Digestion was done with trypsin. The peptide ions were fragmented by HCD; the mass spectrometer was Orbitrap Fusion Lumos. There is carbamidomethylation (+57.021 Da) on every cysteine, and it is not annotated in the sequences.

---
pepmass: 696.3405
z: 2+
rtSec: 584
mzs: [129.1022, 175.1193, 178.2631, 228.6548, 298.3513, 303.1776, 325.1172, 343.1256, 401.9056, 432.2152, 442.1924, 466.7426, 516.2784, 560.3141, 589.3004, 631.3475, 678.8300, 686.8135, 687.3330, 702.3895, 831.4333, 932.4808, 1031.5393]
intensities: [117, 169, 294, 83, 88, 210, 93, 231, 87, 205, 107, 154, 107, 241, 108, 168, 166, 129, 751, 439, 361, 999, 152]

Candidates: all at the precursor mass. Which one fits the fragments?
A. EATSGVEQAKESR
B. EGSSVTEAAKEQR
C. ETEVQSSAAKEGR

Option B. Counting the matched b and y ions gives 1 for A, 11 for B and 3 for C.

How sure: 0.99
Annotation: {"932.4808": "y8", "687.3330": "precursor-H2O++", "702.3895": "y6", "831.4333": "y7", "560.3141": "y4", "343.1256": "b4-H2O", "303.1776": "y2", "432.2152": "y3", "175.1193": "y1", "631.3475": "y5", "466.7426": "y8++", "1031.5393": "y9", "516.2784": "y9++", "442.1924": "b5-H2O"}